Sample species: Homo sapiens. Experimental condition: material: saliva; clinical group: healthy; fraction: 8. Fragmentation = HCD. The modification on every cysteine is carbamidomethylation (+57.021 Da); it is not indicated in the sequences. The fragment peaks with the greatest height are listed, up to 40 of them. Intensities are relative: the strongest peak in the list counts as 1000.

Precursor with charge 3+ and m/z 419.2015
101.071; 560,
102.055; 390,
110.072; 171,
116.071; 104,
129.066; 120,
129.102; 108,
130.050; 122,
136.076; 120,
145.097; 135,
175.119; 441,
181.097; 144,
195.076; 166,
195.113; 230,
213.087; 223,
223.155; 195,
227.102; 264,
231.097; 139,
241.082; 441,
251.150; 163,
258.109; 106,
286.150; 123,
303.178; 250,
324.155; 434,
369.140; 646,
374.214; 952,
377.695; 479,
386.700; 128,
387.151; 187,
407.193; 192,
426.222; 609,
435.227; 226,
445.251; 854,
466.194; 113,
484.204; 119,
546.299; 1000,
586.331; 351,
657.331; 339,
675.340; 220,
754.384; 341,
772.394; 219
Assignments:
175.119	y1 +R
303.178	y2 +Q
374.214	y3 +A
445.251	y4 +A
546.299	y5 +T
675.340	y6 +E
772.394	y7 +P
386.700	y7^2
435.227	y8^2 +P
387.151	b3 +EEQ
484.204	b4 +P
286.150	y2-NH3
657.331	y6-H2O
754.384	y7-H2O
377.695	y7-H2O^2
426.222	y8-H2O^2
241.082	b2-H2O
369.140	b3-H2O
466.194	b4-H2O
102.055	a1
231.097	a2
195.113	internal-PP
227.102	internal-PE
258.109	internal-EQ
324.155	internal-PPE
101.071	imm(Q)
Possible peptides:
* EEQPPETAAQR (99%)
Modified residues: none
Formula: C51H82N16O21
Calculated mass: 1254.5840 Da
Intensity explained: 81%
Backbone bonds with an ion: 8 of 10